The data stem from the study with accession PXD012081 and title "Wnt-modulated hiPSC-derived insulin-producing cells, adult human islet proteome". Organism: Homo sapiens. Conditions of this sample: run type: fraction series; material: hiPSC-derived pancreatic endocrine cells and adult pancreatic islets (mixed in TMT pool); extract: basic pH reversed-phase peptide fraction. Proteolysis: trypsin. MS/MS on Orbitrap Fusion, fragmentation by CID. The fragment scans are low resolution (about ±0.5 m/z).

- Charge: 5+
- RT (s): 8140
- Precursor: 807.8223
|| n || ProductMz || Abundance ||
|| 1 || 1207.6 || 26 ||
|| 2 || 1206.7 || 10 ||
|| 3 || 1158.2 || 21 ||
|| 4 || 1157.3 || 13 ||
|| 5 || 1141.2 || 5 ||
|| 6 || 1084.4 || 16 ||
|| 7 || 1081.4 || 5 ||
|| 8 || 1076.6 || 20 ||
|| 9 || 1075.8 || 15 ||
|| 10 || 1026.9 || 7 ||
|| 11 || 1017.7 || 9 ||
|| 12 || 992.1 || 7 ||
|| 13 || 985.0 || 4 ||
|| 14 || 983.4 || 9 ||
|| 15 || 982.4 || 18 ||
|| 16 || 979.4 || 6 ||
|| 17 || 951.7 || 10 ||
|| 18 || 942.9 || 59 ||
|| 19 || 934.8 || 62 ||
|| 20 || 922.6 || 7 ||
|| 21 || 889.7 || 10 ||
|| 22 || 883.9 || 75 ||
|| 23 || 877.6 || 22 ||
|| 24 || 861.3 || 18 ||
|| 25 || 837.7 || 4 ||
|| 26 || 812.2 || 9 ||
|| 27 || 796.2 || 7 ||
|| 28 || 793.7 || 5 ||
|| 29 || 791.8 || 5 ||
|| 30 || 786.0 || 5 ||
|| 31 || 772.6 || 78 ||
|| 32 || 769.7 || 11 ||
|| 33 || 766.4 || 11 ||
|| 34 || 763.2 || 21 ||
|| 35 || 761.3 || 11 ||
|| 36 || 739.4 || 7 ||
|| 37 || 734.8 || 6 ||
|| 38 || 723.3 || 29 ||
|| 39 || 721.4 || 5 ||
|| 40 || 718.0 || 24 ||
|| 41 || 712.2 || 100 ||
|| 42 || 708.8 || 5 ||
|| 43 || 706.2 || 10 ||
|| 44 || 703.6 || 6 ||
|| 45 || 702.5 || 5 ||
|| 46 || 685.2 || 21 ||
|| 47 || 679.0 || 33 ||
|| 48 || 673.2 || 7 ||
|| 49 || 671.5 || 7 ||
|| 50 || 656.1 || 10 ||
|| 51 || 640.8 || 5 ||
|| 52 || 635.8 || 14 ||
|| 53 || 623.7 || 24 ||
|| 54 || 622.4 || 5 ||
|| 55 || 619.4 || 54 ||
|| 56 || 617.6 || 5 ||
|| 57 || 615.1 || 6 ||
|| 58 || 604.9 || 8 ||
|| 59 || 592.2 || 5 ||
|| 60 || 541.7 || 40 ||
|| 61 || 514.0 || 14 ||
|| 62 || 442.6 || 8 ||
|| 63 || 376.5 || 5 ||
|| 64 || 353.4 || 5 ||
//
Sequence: [TMT6plex]-RPHDYQ[Deamidated]PLPGM[Oxidation]SENPSVYVPGVVSTVVPDSAHK[TMT6plex] (possible); or [TMT6plex]-R[Deamidated]PHDYQPLP[Oxidation]GMSENPSVYVPGVVSTVVPDSAHK[TMT6plex] (unlikely); or [TMT6plex]-R[Deamidated]PHDYQPLPGM[Oxidation]SENPSVYVPGVVSTVVPDSAHK[TMT6plex] (unlikely); or [TMT6plex]-RPHDYQPLPGM[Oxidation]SEN[Deamidated]PSVYVPGVVSTVVPDSAHK[TMT6plex] (unlikely)
Species: Homo sapiens; Observed mass: 4034.075 Da
Ion assignments under the best match: b18 3+ = 772.6; b14 2+ = 934.8; y16 2+ = 942.9; b8 2+ = 619.4; y8 2+ = 541.7; y19 3+ = 723.3; b19 2+ = 1207.6; y13 2+ = 763.2; b18 2+ = 1158.2; b17 2+ = 1076.6; y7 = 982.4; y15 2+ = 861.3; y19 2+ = 1084.4; y7 iso1 = 983.4; y6 2+ = 442.6; y17 2+ = 992.1; y4 = 671.5; y8 = 1081.4; y1 = 376.5; y20 2+ = 1141.2